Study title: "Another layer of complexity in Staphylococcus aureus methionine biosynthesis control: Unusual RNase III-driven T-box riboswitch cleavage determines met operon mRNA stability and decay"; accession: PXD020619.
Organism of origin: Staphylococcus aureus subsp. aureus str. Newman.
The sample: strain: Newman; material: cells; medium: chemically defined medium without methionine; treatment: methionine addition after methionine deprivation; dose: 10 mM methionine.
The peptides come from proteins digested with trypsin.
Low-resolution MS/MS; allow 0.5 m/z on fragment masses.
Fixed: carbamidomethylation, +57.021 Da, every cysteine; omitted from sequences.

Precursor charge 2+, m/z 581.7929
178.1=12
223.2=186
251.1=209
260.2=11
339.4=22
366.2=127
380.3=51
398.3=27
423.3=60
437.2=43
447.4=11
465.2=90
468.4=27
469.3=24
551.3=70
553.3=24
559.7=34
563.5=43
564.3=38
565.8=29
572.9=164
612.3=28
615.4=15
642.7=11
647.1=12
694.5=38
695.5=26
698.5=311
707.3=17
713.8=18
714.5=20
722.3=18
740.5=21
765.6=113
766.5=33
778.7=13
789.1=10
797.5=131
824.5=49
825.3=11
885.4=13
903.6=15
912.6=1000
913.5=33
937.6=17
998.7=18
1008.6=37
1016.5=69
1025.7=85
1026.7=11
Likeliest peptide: SYDVFQYLK (99%)
Elemental formula: C56H79N11O16
Calculated monoisotopic mass: 1161.5706 Da
Bond coverage: 7 of 8
Protein: Uncharacterized protein (NWMN_0414, A0A0H3K716)
Residues: 44-52
Neutral mass: 1161.571 Da
Order taken from the database: S1-Y2
Fragment assignments: {"a2": 223.2, "b2": 251.1, "y2": 260.2, "b3": 366.2, "y3": 423.3, "a4": 437.2, "b4": 465.2, "y4": 551.3, "prec-H2O(2+)": 572.9, "b5": 612.3, "y5": 698.5, "b6": 740.5, "y6": 797.5, "y7": 912.6, "y7 iso1": 913.5, "b8": 1016.5}